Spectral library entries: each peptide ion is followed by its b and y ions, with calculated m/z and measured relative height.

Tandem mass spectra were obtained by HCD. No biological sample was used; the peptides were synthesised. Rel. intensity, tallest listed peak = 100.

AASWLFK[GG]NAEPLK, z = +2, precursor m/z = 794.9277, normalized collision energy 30
143.081 9 b2
147.113 17 y1
230.114 12 b3
260.197 6 y2
357.250 77 y3
416.193 14 b4
486.292 11 y4
529.277 12 b5
530.793 8 y8^2
557.329 8 y5
587.335 12 y9^2
671.372 39 y6
676.345 4 b6
680.375 15 y10^2
723.891 12 y11^2
759.409 2 y12^2
913.510 46 y7
918.483 5 b7
1032.526 1 b8
1060.579 100 y8
1103.563 2 b9
1173.663 54 y9
1232.606 6 b10
1359.742 6 y10
1446.774 4 y11

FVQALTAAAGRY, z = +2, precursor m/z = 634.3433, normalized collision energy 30
247.144 22 b2
375.203 39 b3
395.204 16 y3
411.727 5 y8^2
446.240 27 b4
447.246 4 y9^2
466.241 21 y4
511.275 5 y10^2
537.278 39 y5
559.324 5 b5
608.315 42 y6
660.372 6 b6
709.363 100 y7
822.447 52 y8
893.484 64 y9
1021.543 46 y10

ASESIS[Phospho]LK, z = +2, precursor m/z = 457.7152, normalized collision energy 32
147.113 44 y1
159.076 100 b2
260.197 45 y2
288.119 4 b3
375.151 3 b4
427.195 36 y3
540.279 3 y4
627.311 81 y5
756.354 20 y6
843.386 25 y7

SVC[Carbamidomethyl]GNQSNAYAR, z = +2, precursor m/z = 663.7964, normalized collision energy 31
175.119 15 y1
187.108 23 b2
246.156 26 y2
347.138 16 b3
409.219 28 y3
462.220 2 y8^2
480.257 22 y4
518.203 3 b5
570.746 36 y10^2
594.299 29 y5
646.261 4 b6
681.331 81 y6
809.390 48 y7
923.433 33 y8
980.454 100 y9
1140.485 81 y10

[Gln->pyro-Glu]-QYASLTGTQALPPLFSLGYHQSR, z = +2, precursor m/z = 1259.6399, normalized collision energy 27
175.119 2 y1
262.151 4 y2
346.140 2 b3
390.210 5 y3
433.172 5 b4
527.268 7 y4
546.256 8 b5
647.304 19 b6
690.332 2 y5
701.367 23 y12^2
704.325 3 b7
747.353 7 y6
757.909 1 y13^2
805.373 9 b8
857.457 1 y15^2
860.437 3 y7
933.431 4 b9
936.492 2 y17^2
947.469 8 y8
987.016 3 y18^2
1004.468 49 b10
1043.558 1 y19^2
1094.538 5 y9
1117.552 7 b11
1304.675 6 y11
1401.727 100 y12
1514.811 8 y13
1585.849 5 y14
1713.907 2 y15
1871.976 1 y17